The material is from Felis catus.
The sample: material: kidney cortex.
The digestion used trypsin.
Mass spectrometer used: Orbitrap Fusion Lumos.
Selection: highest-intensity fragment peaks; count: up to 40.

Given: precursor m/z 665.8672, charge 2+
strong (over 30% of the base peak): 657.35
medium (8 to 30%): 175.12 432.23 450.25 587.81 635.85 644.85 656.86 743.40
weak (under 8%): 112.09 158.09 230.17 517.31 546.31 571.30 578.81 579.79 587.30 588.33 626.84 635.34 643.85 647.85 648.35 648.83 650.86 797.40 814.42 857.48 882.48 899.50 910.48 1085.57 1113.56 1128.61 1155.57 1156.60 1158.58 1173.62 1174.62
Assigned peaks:
175.12 y1
517.31 y5
743.40 y7
899.50 y8
450.25 y8++
432.23 b2
588.33 b3
814.42 b5
1085.57 b8
578.81 b9++
158.09 y1-NH3
882.48 y8-NH3
571.30 b3-NH3
797.40 b5-NH3
910.48 b6-NH3
656.86 precursor-H2O++
657.35 precursor-NH3++
112.09 immonium R-NH3
230.17 intact tag
Interpretation: [TMT6plex]-SDRPELTGAR, 99%
PTMs: a TMT 6/10/11-plex tag on the N-terminus; Formula: C52[13C]4H96N17[15N]O19; Mass error: -0.4 ppm; Bonds covered: 5 of 9; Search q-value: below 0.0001; Organism: Felis catus; Measured neutral mass: 1329.720 Da